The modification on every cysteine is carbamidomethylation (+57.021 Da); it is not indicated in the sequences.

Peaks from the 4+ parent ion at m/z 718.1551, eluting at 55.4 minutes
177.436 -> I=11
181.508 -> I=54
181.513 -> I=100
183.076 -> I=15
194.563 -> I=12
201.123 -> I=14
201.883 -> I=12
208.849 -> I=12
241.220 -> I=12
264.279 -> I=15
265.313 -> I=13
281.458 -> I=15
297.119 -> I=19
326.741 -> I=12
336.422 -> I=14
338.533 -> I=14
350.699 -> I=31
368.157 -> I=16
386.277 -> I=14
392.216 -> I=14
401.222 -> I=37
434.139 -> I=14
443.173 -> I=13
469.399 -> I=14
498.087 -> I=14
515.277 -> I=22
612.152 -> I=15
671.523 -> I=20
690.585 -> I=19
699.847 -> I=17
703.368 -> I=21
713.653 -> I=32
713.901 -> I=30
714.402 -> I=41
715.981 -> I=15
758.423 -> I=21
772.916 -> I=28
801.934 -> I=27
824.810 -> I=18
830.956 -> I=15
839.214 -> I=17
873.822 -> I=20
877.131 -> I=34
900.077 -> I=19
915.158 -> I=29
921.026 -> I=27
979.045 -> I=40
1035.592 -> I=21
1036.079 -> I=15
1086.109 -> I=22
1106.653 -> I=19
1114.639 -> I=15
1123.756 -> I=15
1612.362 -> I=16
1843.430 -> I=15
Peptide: HLVVHNTLDTSLNVVLDLKPLEMLR [fairly high]
Molecular formula: C128H217N35O37S; Intensity explained: 21%; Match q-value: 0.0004; Protein: Calponin-homology (CH) domain-containing protein (CHLRE_17g704300v5, A0A2K3CP55); Protein positions: 679-703; Taxon: Chlamydomonas reinhardtii; Precursor neutral mass: 2868.591 Da
What each peak is: b6^2 350.699, b7-H2O^2 392.216, b7^2 401.222, b9^2 515.277, p-H2O^4 713.653, p-NH3^4 713.901, y6 758.423, y23^3 873.822, y16^2 921.026, y9 1114.639

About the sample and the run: The sample is from Chlamydomonas reinhardtii. The sample: strain: CC-4422 (dhc1b-3, mt+); genotype: dhc1b-3 temperature-sensitive dynein-2 heavy chain mutant; material: cilia; treatment: 34 °C for 10 hours, in situ DSSO cross-linking; medium: Tris-acetate-phosphate (TAP); extract: DSSO cross-linked peptides, size exclusion chromatography fraction; fraction: SEC A4. For digestion, trypsin was used. Acquired on Orbitrap Eclipse.